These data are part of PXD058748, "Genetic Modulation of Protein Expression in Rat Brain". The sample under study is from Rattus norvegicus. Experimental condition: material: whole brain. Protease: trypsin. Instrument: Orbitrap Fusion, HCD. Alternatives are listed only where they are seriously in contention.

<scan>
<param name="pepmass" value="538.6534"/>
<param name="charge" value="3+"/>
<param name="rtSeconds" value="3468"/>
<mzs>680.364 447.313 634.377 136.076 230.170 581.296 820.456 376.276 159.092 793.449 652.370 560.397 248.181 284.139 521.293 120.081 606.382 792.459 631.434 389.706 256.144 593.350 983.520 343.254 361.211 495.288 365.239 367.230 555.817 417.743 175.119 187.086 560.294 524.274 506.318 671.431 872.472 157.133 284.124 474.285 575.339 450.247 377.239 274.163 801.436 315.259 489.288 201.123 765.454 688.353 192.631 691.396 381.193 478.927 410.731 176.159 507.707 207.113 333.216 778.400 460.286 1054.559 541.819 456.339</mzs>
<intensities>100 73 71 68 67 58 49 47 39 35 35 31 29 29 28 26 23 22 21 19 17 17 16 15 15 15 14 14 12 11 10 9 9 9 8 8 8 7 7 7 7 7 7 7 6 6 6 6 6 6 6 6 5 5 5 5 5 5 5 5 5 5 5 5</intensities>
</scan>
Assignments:
447.313,y(2)
634.377,b(4)
136.076,Imm-Y
230.170,cleaved tag
820.456,b(5)
376.276,y(1)
159.092,Imm-W
560.397,y(3)
521.293,b(3)
120.081,Imm-F
606.382,a(4)
792.459,a(5)
631.434,y(4)
983.520,b(6)
377.239,b(1)
1054.559,b(7)
Leading candidate: (tmt)-FSGLWYAIAK(tmt) 99%
Modifications: a TMT 6/10/11-plex tag on the N-terminus and a TMT 6/10/11-plex tag on K10
Chemical formula: C74[13C]8H122N14[15N]2O17
Calculated monoisotopic mass: 1612.9383 Da
Bond coverage: 8 of 9
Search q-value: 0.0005
Source protein: Retinol-binding protein 4 (Rbp4, P04916)
Protein's organism: Rattus norvegicus
Residues whose order the peaks leave open: S2-G3